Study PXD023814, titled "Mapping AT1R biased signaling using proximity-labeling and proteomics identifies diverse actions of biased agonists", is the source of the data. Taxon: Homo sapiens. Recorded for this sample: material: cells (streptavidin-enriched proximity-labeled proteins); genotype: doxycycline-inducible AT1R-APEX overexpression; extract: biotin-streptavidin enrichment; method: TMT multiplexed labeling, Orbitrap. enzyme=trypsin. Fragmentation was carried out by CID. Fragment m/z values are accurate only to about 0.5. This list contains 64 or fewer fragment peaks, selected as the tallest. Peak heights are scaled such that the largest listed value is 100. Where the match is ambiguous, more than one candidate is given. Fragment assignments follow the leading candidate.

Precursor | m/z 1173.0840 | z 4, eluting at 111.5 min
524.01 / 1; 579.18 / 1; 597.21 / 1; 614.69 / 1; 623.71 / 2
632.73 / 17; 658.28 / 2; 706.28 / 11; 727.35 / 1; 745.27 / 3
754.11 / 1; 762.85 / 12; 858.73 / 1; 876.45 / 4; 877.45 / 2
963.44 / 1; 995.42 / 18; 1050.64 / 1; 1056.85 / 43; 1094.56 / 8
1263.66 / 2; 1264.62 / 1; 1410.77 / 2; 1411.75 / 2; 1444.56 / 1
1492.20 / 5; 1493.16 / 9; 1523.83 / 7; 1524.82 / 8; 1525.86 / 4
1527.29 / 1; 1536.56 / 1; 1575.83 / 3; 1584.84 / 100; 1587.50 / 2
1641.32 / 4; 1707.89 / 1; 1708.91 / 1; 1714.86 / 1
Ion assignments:
- 632.73: b9++
- 706.28: b10++
- 745.27: b4
- 762.85: y13++ or b11++
- 876.45: b5
- 877.45: b5 iso1
- 1263.66: b9
- 1264.62: b9 iso1
- 1410.77: b10
- 1411.75: b10 iso1
- 1492.20: y26++
- 1523.83: b11
- 1524.82: y13
- 1525.86: y13 iso1
- 1707.89: b13
- 1708.91: b13 iso1
Rank 1: (tmt)-LWESMSTQAFLPSPPLPSDMLTYTELVLDDQGQLVHMNR [probable, 90%]
Mods: a TMT 6/10/11-plex tag on the N-terminus | Formula: C206[13C]4H327N50[15N]O64S3 | Precursor mass error: -2.1 ppm | Matched intensity: 28% | Cleavages seen: 7 of 38 | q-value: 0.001 | Protein match: Acetyl-CoA carboxylase 1 (ACACA, Q13085) | Neutral mass: 4688.307 Da